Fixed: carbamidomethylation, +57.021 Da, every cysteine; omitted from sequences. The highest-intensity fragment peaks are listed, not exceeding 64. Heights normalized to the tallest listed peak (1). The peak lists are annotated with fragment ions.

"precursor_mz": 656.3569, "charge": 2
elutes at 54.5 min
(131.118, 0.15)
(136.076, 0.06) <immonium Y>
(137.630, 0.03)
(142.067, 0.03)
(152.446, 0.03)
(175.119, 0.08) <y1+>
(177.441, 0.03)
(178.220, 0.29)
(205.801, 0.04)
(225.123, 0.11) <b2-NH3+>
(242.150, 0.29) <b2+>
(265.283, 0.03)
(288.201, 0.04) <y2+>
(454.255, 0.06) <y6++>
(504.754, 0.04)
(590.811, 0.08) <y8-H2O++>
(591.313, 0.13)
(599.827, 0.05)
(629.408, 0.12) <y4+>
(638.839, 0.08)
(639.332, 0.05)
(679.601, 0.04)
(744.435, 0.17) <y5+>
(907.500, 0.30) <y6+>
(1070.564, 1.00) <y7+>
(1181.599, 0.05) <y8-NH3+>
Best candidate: LQYYDK(+114.04)VLR
How sure: 99%
PTMs: a diglycine remnant of ubiquitin on K6
Molecular formula: C60H94N16O17
Calculated monoisotopic mass: 1310.6983 Da
Precursor error: +0.7 ppm
Matched intensity: 70%
From protein: Nuclear pore complex protein Nup160 (NUP160, Q12769)
Taxon: Homo sapiens
Precursor neutral mass: 1310.699 Da
Stretches of unproven order: L1-Q2, K6-V7

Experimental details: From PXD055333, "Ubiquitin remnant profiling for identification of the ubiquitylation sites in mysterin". The sample originates from Homo sapiens. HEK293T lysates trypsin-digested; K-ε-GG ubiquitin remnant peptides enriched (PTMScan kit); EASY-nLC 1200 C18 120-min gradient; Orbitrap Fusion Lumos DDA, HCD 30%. Cleaved with trypsin. Precursors were fragmented using HCD; instrument: Orbitrap Fusion Lumos.